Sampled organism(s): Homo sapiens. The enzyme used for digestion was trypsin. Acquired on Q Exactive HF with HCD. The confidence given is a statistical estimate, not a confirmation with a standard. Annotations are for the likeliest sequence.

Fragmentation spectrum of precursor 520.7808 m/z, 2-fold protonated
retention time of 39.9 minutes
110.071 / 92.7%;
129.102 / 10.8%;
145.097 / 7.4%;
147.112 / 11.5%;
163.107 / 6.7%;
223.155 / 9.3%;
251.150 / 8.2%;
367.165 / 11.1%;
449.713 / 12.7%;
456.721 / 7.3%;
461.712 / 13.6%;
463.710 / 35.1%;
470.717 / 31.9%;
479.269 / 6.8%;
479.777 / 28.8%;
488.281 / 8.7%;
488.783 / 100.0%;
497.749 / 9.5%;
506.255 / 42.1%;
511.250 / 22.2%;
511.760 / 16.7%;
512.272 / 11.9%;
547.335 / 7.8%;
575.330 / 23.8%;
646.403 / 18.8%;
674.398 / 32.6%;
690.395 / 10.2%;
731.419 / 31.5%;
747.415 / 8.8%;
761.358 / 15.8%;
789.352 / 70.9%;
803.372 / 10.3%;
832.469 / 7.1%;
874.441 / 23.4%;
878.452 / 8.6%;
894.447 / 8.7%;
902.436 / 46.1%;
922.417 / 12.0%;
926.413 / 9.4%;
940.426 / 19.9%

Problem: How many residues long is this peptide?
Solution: The peptide is 9 residues long.

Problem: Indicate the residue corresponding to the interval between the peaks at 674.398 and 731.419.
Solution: Gap: 57.021 | Match: glycine (G) | Residue mass: 57.021

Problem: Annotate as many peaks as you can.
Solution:
147.112,y1
367.165,y3
575.330,b5
674.398,b6
731.419,b7
894.447,b8
129.102,y1-H2O
547.335,a5
646.403,a6
512.272,prec-NH3^2

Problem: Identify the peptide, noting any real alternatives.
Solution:
1) RGFTLVGM(+31.99)K 0.90

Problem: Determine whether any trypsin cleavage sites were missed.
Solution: Cleavage was missed after R1, for a total of 1.

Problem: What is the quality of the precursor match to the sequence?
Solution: Theory gives m/z 520.7815; the error is then -1.3 ppm.

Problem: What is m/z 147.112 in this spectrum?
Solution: Identity of m/z 147.112: y1 - the last residue (K), charge 1+.

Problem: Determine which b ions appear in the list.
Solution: b5, b6, b7 and b8.